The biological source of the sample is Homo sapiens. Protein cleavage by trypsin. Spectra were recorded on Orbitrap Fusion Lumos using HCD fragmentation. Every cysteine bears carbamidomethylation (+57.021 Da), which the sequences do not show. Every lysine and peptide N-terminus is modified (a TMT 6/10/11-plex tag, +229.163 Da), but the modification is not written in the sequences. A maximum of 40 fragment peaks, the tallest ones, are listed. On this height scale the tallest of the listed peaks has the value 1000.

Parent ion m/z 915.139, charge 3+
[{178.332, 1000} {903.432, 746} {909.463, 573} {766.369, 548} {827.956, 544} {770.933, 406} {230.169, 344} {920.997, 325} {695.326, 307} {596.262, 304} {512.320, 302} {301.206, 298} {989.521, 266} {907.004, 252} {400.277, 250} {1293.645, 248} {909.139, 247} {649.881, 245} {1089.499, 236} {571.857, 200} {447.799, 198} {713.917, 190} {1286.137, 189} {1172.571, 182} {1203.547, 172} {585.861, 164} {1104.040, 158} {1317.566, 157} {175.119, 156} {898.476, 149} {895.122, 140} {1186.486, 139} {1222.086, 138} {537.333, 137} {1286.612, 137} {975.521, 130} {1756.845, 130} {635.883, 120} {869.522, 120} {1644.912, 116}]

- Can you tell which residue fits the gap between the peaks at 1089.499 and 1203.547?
  The residue mass of asparagine (N) is 114.043, which matches the gap of 114.048.

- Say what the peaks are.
  y8 903.432
p-NH3^3 909.463
y7 766.369
b10^2 827.956
b9^2 770.933
tag ion 230.169
b11^2 920.997
y6 695.326
y5 596.262
b5^2 512.320
b1 301.206
b12^2 989.521
b2 400.277
p-H2O^3 909.139
b7^2 649.881
y9 1089.499
b4^2 447.799
b8^2 713.917
y17^2 1172.571
y10 1203.547
b6^2 585.861
y16^2 1104.040
y11 1317.566
y1 175.119
y18^2 1222.086
b3 537.333

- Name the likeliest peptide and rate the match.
  AVHKEFQQNNWHAVGCGFR (very high)

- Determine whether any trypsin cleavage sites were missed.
  1 left uncut: after K4.